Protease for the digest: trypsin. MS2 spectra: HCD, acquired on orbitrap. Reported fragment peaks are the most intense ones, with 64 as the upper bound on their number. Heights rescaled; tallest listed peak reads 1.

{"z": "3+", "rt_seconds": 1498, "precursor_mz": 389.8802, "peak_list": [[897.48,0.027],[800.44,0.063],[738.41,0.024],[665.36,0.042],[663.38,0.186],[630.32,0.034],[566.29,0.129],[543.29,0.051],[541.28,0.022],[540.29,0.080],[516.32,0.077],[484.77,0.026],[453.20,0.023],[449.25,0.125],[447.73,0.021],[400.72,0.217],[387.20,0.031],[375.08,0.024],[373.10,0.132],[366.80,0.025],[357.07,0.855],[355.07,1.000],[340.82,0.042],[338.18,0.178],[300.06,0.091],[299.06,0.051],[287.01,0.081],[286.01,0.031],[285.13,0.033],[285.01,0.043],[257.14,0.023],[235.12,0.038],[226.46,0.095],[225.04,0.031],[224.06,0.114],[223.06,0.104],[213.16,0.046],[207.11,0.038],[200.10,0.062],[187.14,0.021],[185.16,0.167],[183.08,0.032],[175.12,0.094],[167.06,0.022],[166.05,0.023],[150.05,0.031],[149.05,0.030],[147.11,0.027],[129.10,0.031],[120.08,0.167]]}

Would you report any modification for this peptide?
The answer is no.

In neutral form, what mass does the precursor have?
M = (m/z − 1.00728) × 3 = 1166.619 Da.

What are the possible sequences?
AQAPHFEVIR (prob. 0.99)

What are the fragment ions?
120.08: Imm-F, 175.12: y1, 183.08: b2-NH3, 200.10: b2, 400.72: y6++, 449.25: y7++, 484.77: y8++, 516.32: y4, 540.29: y9-NH3++, 663.38: y5, 800.44: y6, 897.48: y7